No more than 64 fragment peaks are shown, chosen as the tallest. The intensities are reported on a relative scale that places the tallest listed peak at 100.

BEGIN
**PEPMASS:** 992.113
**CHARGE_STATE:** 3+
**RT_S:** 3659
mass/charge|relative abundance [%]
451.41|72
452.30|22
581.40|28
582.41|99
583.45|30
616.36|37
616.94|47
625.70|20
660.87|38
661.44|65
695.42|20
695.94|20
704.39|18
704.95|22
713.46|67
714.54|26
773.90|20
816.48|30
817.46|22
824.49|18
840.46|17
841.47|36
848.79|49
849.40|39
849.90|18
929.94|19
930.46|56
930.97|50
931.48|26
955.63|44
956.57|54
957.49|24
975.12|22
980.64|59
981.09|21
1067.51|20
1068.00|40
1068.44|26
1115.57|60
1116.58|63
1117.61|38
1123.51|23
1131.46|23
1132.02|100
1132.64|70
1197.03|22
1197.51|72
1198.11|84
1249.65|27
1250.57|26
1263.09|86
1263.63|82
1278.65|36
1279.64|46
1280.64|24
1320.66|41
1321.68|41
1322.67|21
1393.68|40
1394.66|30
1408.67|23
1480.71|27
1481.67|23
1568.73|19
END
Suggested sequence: [TMTpro]-QHMDSSTSAASSSN[Deamidated]YC[Carbamidomethyl]NQMMK[TMTpro] 0.65; [TMTpro]-QHMDSSTSAASSSNYC[Carbamidomethyl]N[Deamidated]QMMK[TMTpro] 0.20; [TMTpro]-Q[Deamidated]HMDSSTSAASSSNYC[Carbamidomethyl]NQMMK[TMTpro] 0.05
Protein's organism: Bos taurus; Neutral mass: 2973.317 Da
Peak annotations (best match): 582.41 (y2); 451.41 (y1); 713.46 (y3); 1115.57 (y6); 930.46 (b15^2); 848.79 (b14^2); 955.63 (y5); 1321.68 (b10 M+1); 1320.66 (b10); 1393.68 (y8); 660.87 (b10^2); 841.47 (y4); 1278.65 (y7); 816.48 (b4); 1394.66 (y8 M+1); 583.45 (y2 M+1); 1480.71 (y9); 1249.65 (b9); 714.54 (y3 M+1); 1250.57 (b9 M+1); 1131.46 (b18^2); 1481.67 (y9 M+1); 1197.03 (b19^2); 1067.51 (b17^2); 695.42 (y3-H2O or b11-H2O^2); 704.39 (b11^2); 824.49 (y4-NH3)

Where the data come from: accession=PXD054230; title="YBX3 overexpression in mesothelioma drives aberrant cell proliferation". Sample origin: Homo sapiens. Recorded for this sample: material: cultured cells; extract: OOPS interface (RNA-bound proteins); mixed conditions: mesothelioma patient-derived cell lines 7T, 8T, 13T and healthy primary control cells. Cleavage enzyme: trypsin. Fragment spectra were generated by CID and measured on Orbitrap Fusion Lumos. Low-resolution MS/MS; allow 0.5 m/z on fragment masses.